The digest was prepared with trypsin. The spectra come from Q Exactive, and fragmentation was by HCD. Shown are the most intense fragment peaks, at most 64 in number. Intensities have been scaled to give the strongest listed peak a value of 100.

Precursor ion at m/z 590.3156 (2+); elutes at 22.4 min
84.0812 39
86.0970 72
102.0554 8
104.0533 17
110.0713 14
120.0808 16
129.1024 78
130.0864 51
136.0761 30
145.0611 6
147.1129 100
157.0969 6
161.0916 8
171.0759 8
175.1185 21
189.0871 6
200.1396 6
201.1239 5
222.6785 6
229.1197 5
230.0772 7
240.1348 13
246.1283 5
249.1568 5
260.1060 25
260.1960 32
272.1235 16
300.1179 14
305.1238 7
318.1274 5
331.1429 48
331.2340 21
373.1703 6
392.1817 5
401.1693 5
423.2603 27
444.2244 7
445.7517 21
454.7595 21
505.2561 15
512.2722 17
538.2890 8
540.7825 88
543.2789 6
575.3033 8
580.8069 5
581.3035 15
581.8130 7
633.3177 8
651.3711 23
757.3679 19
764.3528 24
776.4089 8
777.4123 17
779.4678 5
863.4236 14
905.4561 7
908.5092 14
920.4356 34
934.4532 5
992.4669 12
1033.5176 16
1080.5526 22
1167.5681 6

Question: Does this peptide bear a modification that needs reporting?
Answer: No.

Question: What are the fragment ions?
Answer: 147.1129: y1 +K, 260.1960: y2 +I, 423.2603: y3 +Y, 538.2890: y4 +D, 651.3711: y5 +L, 779.4678: y6 +K, 908.5092: y7 +E, 454.7595: y7^2, 512.2722: y8^2 +D, 1080.5526: y9 +G, 540.7825: y9^2, 157.0969: b2 +VG, 272.1235: b3 +D, 401.1693: b4 +E, 757.3679: b7 +KLD, 920.4356: b8 +Y, 1033.5176: b9 +I, 130.0864: y1-NH3, 445.7517: y7-H2O^2, 129.1024: a2, 373.1703: a4, 581.3035: prec-H2O^2, 201.1239: LD-CO internal, 229.1197: LD internal, 392.1817: LDY internal, 84.0812: immonium K-NH3, 86.0970: immonium L/I, 102.0554: immonium E, 136.0761: immonium Y

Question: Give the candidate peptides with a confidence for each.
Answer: VGDEKLDYIK
Chance of being right: 99%